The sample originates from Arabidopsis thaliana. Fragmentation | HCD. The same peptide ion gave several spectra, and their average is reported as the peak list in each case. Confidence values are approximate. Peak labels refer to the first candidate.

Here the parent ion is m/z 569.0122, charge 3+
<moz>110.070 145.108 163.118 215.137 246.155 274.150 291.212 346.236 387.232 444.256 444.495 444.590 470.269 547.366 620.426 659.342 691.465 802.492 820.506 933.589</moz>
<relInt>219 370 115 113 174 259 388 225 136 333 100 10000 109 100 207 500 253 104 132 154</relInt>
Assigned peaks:
- 291.21: y1
- 620.43: y3
- 691.47: y4
- 346.24: y4^2
- 820.51: y5
- 933.59: y6
- 274.15: b1
- 387.23: b2
- 659.34: b5
- 802.49: y5-H2O
- 470.27: b3-H2O
- 246.16: a1
- 145.11: tag ion
Sequence: (+144.10)-ELTNGILEAGK(+144.10)K(+144.10) [99%]
Theoretical neutral mass: 1704.0147 Da